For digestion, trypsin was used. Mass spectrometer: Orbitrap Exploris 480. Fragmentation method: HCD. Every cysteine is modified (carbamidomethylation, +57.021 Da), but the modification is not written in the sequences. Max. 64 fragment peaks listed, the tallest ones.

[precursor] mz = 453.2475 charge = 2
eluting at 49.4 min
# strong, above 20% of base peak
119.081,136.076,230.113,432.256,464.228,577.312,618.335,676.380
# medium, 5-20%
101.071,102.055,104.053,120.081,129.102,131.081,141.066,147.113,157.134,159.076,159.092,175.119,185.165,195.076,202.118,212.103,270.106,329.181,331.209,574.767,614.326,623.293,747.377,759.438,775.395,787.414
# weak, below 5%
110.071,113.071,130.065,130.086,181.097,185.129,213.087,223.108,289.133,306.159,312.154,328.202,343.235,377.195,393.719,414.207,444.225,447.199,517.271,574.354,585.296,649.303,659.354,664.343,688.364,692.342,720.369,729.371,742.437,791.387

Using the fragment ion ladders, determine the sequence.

Precursor record: m/z 453.2475 | charge 2+ | neutral mass 904.480 Da.

y ladder (C-terminus first), start = water + proton (19.018):
y1 175.119: +156.101 = R
y2 306.159: +131.040 = M
y3 377.195: +71.036 = A
y4 464.228: +87.033 = S
y5 577.312: +113.084 = L/I
y6 676.380: +99.068 = V
Subtract the last y ion from the whole peptide (MH+): 229.11 = maybe Q + T; order not shown

The b series goes from the N-terminus, and its starting value is a proton (1.007):
b2 230.113: +229.106 = maybe Q + T; order not shown
b3 329.181: +99.068 = V

These steps get as far as [229.106 Da]VLSAMR, leaving the gaps open. L = Leu or Ile.

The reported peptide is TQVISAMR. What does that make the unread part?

The gap of 229.106 is TQ, calculated 229.106.
The peptide's calculated mass is 904.480 Da.

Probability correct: 0.99
Annotated peaks: 175.119 y(1) | 306.159 y(2) | 377.195 y(3) | 464.228 y(4) | 577.312 y(5) | 676.380 y(6) | 230.113 b(2) | 329.181 b(3) | 289.133 y(2)-17 | 447.199 y(4)-17 | 659.354 y(6)-17 | 787.414 y(7)-17 | 393.719 y(7)-18(2+) | 212.103 b(2)-18 | 213.087 b(2)-17 | 312.154 b(3)-17 | 202.118 a(2) | 131.081 internal SA-28 | 141.066 internal SA-18 | 159.076 internal SA | 101.071 immonium Q | 104.053 immonium M